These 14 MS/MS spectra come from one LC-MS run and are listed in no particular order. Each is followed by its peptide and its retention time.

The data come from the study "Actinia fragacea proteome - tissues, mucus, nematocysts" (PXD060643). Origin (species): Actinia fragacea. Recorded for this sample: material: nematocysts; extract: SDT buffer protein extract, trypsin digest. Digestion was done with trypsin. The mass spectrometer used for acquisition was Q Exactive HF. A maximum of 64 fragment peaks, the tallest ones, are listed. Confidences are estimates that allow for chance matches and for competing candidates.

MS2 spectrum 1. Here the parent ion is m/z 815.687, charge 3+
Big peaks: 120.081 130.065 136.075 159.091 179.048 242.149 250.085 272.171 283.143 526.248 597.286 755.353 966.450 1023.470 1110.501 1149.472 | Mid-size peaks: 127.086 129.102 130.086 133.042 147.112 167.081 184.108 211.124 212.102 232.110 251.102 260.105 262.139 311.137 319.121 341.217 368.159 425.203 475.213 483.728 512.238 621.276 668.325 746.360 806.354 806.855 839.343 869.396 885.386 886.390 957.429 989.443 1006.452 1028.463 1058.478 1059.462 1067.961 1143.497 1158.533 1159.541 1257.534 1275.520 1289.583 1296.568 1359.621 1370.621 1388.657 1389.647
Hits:
  YFGIQHGGEC[Carbamidomethyl]WSGPNSAATYDK | almost certain
Peak identities: 147.112 y1 | 262.139 y2 | 425.203 y3 | 526.248 y4 | 597.286 y5 | 668.325 y6 | 755.353 y7 | 869.396 y8 | 966.450 y9 | 483.728 y9++ | 1023.470 y10 | 512.238 y10++ | 1110.501 y11 | 1067.961 y20++ | 311.137 b2 | 368.159 b3 | 746.360 b6 | 989.443 b9 | 1149.472 b10 | 129.102 y1-H2O | 130.086 y1-NH3 | 475.213 y9-NH3++ | 1006.452 y10-NH3 | 283.143 a2 | 184.108 PN-CO internal | 212.102 PN internal | 242.149 IQ internal | 120.081 imm(F) | 133.042 imm(C(cam)) | 136.075 imm(Y) | 159.091 imm(W)
Elution time: 46.7 minutes

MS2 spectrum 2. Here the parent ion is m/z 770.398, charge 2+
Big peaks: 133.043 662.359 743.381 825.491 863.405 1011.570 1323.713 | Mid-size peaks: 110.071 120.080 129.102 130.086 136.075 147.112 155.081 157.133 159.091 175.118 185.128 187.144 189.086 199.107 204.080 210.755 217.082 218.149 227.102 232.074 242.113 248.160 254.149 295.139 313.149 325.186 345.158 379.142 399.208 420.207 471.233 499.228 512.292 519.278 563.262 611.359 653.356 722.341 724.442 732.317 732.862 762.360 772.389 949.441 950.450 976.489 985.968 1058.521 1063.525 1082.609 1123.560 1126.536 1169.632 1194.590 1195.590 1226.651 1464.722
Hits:
  SEPGSAWTLVLSHR | almost certain
Peak identities: 175.118 y1 | 399.208 y3 | 512.292 y4 | 611.359 y5 | 724.442 y6 | 825.491 y7 | 1011.570 y8 | 1082.609 y9 | 1169.632 y10 | 1226.651 y11 | 1323.713 y12 | 662.359 y12++ | 217.082 b2 | 653.356 y12-H2O++ | 1123.560 b11-H2O | 189.086 a2 | 155.081 PG internal | 199.107 EP-CO internal | 227.102 EP internal | 242.113 PGS internal | 313.149 PGSA internal | 499.228 PGSAW internal | 110.071 imm(H) | 159.091 imm(W)
Elution time: 53.3 minutes

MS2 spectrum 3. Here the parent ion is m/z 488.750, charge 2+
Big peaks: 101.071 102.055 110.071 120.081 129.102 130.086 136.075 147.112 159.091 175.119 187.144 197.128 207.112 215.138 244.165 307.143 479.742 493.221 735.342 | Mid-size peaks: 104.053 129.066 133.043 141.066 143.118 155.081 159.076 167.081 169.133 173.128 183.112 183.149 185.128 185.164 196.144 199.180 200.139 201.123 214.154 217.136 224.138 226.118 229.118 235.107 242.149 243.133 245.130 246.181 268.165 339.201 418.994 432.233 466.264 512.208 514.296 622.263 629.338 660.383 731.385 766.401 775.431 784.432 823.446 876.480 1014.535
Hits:
  QLLEWC[Carbamidomethyl]K | almost certain
Peak identities: 147.112 y1 | 307.143 y2 | 493.221 y3 | 622.263 y4 | 735.342 y5 | 242.149 b2 | 129.102 y1-H2O | 130.086 y1-NH3 | 224.138 b2-H2O | 466.264 b4-H2O | 101.071 a1 | 214.154 a2 | 479.742 prec-H2O++ | 102.055 imm(E) | 133.043 imm(C(cam)) | 159.091 imm(W)
Elution time: 42.9 minutes

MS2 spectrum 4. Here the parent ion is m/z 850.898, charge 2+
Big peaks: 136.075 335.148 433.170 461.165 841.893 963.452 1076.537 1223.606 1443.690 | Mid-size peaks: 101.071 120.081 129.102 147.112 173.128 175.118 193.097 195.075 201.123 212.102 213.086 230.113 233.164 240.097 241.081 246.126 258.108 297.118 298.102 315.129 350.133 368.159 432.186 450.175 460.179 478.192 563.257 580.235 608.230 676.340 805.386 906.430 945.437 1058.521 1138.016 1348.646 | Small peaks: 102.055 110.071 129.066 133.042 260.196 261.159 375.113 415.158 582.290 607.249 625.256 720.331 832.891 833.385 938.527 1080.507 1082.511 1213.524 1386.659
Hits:
  QEGYFLGTELIDC[Carbamidomethyl]R | almost certain
Peak identities: 175.118 y1 | 335.148 y2 | 450.175 y3 | 563.257 y4 | 676.340 y5 | 805.386 y6 | 906.430 y7 | 963.452 y8 | 1076.537 y9 | 1223.606 y10 | 1386.659 y11 | 1443.690 y12 | 258.108 b2 | 315.129 b3 | 478.192 b4 | 625.256 b5 | 945.437 y8-H2O | 1058.521 y9-H2O | 240.097 b2-H2O | 241.081 b2-NH3 | 297.118 b3-H2O | 298.102 b3-NH3 | 460.179 b4-H2O | 461.165 b4-NH3 | 607.249 b5-H2O | 608.230 b5-NH3 | 720.331 b6-H2O | 1348.646 b12-H2O | 101.071 a1 | 230.113 a2 | 841.893 prec-H2O++ | 233.164 FL-CO internal | 261.159 FL internal | 350.133 EGY internal | 368.159 GYF internal | 102.055 imm(E) | 120.081 imm(F) | 133.042 imm(C(cam)) | 136.075 imm(Y)
Elution time: 66.2 minutes

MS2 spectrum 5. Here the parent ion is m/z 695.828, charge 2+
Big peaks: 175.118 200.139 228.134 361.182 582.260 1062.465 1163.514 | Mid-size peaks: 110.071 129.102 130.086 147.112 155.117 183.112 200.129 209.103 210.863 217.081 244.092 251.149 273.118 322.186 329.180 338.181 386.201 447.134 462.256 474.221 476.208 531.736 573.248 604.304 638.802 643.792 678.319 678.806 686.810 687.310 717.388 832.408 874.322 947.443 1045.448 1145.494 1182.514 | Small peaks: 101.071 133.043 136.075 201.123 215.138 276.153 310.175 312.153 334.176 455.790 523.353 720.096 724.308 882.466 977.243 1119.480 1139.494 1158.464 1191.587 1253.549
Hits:
  NLTDDDIKDGER | almost certain
Peak identities: 175.118 y1 | 361.182 y3 | 476.208 y4 | 604.304 y5 | 717.388 y6 | 832.408 y7 | 947.443 y8 | 474.221 y8++ | 1062.465 y9 | 531.736 y9++ | 1163.514 y10 | 582.260 y10++ | 638.802 y11++ | 228.134 b2 | 329.180 b3 | 1045.448 y9-NH3 | 1145.494 y10-H2O | 312.153 b3-NH3 | 200.139 a2 | 687.310 prec-NH3++ | 215.138 LT internal | 217.081 TD internal | 447.134 TDDD internal
Elution time: 20.0 minutes

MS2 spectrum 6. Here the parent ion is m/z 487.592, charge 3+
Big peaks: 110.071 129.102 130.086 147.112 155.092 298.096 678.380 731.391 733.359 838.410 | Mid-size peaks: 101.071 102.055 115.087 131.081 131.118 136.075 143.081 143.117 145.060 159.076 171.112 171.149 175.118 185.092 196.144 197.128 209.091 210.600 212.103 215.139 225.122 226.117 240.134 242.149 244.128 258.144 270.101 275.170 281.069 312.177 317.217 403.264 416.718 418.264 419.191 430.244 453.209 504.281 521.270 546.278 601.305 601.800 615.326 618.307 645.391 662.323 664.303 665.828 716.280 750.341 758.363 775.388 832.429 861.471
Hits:
  LQQTESELEKQK | almost certain
Peak identities: 147.112 y1 | 275.170 y2 | 403.264 y3 | 645.391 y5 | 861.471 y7 | 546.278 y9++ | 242.149 b2 | 129.102 y1-H2O | 130.086 y1-NH3 | 258.144 y2-NH3 | 601.305 y10-H2O++ | 601.800 y10-NH3++ | 665.828 y11-NH3++ | 225.122 b2-NH3 | 101.071 imm(Q) | 102.055 imm(E)
Elution time: 14.2 minutes

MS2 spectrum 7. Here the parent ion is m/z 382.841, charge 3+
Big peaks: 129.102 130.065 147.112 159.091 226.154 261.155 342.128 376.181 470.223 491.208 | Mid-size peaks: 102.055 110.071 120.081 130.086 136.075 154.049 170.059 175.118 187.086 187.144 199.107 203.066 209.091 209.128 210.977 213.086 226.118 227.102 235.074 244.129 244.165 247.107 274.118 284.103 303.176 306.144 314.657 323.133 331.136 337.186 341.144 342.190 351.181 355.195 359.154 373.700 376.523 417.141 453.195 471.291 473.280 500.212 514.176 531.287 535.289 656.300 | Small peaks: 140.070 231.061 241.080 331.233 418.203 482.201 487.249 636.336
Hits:
  KPEDWDDNK | almost certain
Peak identities: 147.112 y1 | 261.155 y2 | 376.181 y3 | 491.208 y4 | 226.154 b2 | 355.195 b3 | 470.223 b4 | 656.300 b5 | 129.102 y1-H2O | 130.086 y1-NH3 | 244.129 y2-NH3 | 359.154 y3-NH3 | 209.128 b2-NH3 | 337.186 b3-H2O | 453.195 b4-NH3 | 227.102 b4-NH3++ | 342.128 PED internal | 417.141 DWD internal | 102.055 imm(E) | 159.091 imm(W)
Elution time: 10.8 minutes

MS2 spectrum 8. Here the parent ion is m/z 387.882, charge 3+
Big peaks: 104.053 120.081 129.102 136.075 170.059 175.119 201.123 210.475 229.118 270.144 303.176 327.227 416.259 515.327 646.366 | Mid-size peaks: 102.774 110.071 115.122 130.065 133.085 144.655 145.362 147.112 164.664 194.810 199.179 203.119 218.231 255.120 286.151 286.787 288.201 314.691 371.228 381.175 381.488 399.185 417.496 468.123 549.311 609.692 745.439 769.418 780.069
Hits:
  DLSTVMVLQR | almost certain
Peak identities: 175.119 y1 | 303.176 y2 | 416.259 y3 | 515.327 y4 | 646.366 y5 | 745.439 y6 | 229.118 b2 | 286.151 y2-NH3 | 399.185 b4-H2O | 201.123 a2 | 104.053 imm(M)
Elution time: 57.0 minutes

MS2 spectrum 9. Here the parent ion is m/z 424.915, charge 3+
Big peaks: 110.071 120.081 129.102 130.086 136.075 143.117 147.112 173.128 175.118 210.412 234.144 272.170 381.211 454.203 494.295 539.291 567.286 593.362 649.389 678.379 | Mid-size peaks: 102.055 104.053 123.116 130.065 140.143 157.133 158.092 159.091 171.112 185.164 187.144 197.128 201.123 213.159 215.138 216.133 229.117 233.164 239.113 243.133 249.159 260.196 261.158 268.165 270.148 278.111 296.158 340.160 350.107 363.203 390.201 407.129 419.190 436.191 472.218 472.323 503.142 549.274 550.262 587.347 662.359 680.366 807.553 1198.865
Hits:
  THTNLLVLFSK | almost certain
Peak identities: 147.112 y1 | 234.144 y2 | 381.211 y3 | 494.295 y4 | 593.362 y5 | 239.113 b2 | 340.160 b3 | 454.203 b4 | 567.286 b5 | 680.366 b6 | 129.102 y1-H2O | 130.086 y1-NH3 | 216.133 y2-H2O | 363.203 y3-H2O | 436.191 b4-H2O | 549.274 b5-H2O | 550.262 b5-NH3 | 662.359 b6-H2O | 539.291 a5 | 185.164 LV-CO internal | 213.159 LV internal | 233.164 LF-CO internal | 261.158 LF internal | 110.071 imm(H) | 120.081 imm(F)
Elution time: 53.7 minutes

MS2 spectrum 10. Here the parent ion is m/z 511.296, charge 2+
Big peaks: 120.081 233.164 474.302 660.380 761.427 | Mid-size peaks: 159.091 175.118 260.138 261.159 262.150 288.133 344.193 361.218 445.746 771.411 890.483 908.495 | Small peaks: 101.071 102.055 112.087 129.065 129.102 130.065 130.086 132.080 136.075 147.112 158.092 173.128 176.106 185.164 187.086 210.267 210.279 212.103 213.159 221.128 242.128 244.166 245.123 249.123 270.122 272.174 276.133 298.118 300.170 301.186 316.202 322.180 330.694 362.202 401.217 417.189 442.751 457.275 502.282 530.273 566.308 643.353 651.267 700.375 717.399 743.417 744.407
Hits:
  LFTWIVSR | almost certain
Peak identities: 175.118 y1 | 262.150 y2 | 361.218 y3 | 474.302 y4 | 660.380 y5 | 330.694 y5++ | 761.427 y6 | 908.495 y7 | 261.159 b2 | 362.202 b3 | 158.092 y1-NH3 | 245.123 y2-NH3 | 457.275 y4-NH3 | 322.180 y5-NH3++ | 743.417 y6-H2O | 744.407 y6-NH3 | 890.483 y7-H2O | 445.746 y7-H2O++ | 344.193 b3-H2O | 530.273 b4-H2O | 643.353 b5-H2O | 233.164 a2 | 185.164 IV-CO internal | 213.159 IV internal | 221.128 FT-CO internal | 249.123 FT internal | 260.138 TW-CO internal | 270.122 TW-H2O internal | 272.174 WI-CO internal | 288.133 TW internal | 300.170 WI internal | 401.217 TWI internal | 112.087 imm(R-NH3) | 120.081 imm(F) | 159.091 imm(W)
Elution time: 62.7 minutes

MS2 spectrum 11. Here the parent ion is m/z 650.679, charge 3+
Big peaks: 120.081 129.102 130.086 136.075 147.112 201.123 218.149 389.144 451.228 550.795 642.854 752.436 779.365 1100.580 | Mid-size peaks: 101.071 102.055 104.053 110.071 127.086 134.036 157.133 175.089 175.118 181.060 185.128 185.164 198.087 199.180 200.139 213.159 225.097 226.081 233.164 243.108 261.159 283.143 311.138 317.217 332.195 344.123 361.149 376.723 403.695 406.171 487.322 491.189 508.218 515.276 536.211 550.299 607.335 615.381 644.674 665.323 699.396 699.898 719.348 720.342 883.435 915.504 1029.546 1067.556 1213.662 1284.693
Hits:
  QNYFLAIANYHQGLVAK | almost certain
Peak identities: 147.112 y1 | 218.149 y2 | 317.217 y3 | 487.322 y5 | 615.381 y6 | 752.436 y7 | 376.723 y7++ | 915.504 y8 | 1029.546 y9 | 515.276 y9++ | 1100.580 y10 | 550.795 y10++ | 1213.662 y11 | 607.335 y11++ | 1284.693 y12 | 642.854 y12++ | 699.396 y13++ | 243.108 b2 | 406.171 b3 | 129.102 y1-H2O | 130.086 y1-NH3 | 200.139 y2-H2O | 201.123 y2-NH3 | 225.097 b2-H2O | 226.081 b2-NH3 | 389.144 b3-NH3 | 536.211 b4-NH3 | 719.348 b6-H2O | 101.071 a1 | 644.674 prec-H2O+++ | 157.133 LA-CO internal | 185.128 LA internal | 185.164 LV-CO internal | 213.159 LV internal | 233.164 FL-CO internal | 261.159 FL internal | 283.143 YF-CO internal | 311.138 YF internal | 332.195 FLA internal | 110.071 imm(H) | 120.081 imm(F) | 136.075 imm(Y) | 699.898 y13++ 13C
Elution time: 60.7 minutes

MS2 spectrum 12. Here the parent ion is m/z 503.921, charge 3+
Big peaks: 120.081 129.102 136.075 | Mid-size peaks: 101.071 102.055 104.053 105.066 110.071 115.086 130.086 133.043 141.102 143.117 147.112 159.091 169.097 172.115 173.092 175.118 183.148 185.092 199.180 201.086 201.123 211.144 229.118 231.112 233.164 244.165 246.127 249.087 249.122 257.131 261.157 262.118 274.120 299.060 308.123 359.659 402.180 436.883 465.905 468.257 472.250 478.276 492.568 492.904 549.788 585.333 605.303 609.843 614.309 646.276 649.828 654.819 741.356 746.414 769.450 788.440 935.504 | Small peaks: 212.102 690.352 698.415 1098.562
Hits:
  NPAEYFADRLWK | almost certain
Peak identities: 147.112 y1 | 788.440 y6 | 935.504 y7 | 468.257 y7++ | 1098.562 y8 | 549.788 y8++ | 614.309 y9++ | 649.828 y10++ | 465.905 y11+++ | 212.102 b2 | 129.102 y1-H2O | 130.086 y1-NH3 | 605.303 y9-H2O++ | 141.102 PA-CO internal | 169.097 PA internal | 173.092 AE-CO internal | 201.086 AE internal | 102.055 imm(E) | 120.081 imm(F) | 136.075 imm(Y) | 159.091 imm(W)
Elution time: 58.5 minutes

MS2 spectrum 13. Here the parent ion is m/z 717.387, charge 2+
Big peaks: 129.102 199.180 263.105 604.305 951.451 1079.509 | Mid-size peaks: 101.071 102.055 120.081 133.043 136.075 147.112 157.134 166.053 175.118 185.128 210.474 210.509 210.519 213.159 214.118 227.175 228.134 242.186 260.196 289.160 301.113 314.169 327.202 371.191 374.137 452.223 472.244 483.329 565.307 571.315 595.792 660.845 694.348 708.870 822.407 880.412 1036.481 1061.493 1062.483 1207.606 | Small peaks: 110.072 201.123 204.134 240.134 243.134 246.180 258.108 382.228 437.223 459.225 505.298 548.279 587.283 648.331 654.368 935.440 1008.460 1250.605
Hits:
  ILKQEQELYNR | highly likely
Peak identities: 175.118 y1 | 289.160 y2 | 452.223 y3 | 565.307 y4 | 694.348 y5 | 822.407 y6 | 951.451 y7 | 1079.509 y8 | 1207.606 y9 | 604.305 y9++ | 660.845 y10++ | 227.175 b2 | 483.329 b4 | 548.279 y4-NH3 | 1061.493 y8-H2O | 1062.483 y8-NH3 | 595.792 y9-NH3++ | 199.180 a2 | 708.870 prec-NH3++ | 242.186 LK internal | 243.134 EL internal | 258.108 QE internal | 371.191 QEL internal | 101.071 imm(Q) | 102.055 imm(E) | 136.075 imm(Y)
Elution time: 24.3 minutes

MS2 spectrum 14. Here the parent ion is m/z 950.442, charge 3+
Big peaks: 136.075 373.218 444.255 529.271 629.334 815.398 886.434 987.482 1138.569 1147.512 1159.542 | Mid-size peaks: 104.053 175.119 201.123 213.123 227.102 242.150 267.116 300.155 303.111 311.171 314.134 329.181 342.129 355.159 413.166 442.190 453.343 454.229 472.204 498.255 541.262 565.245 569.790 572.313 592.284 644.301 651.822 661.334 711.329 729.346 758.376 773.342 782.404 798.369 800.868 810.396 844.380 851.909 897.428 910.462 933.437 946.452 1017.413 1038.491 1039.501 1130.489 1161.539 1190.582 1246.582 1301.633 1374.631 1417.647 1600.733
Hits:
  AGISPEQVQEVYMGNVC[Carbamidomethyl]TAGEGQAPTR | almost certain
Peak identities: 175.119 y1 | 373.218 y3 | 444.255 y4 | 572.313 y5 | 629.334 y6 | 758.376 y7 | 815.398 y8 | 886.434 y9 | 987.482 y10 | 1147.512 y11 | 1246.582 y12 | 1417.647 y14 | 242.150 b3 | 329.181 b4 | 782.404 b8 | 910.462 b9 | 1039.501 b10 | 1138.569 b11 | 1301.633 b12 | 798.369 y8-NH3 | 1130.489 y11-NH3 | 311.171 b4-H2O | 201.123 IS internal | 227.102 PE internal | 303.111 MGN internal | 314.134 SPE internal | 355.159 PEQ internal | 442.190 SPEQ internal | 454.229 PEQV internal | 711.329 PEQVQE internal | 104.053 imm(M) | 136.075 imm(Y)
Elution time: 60.2 minutes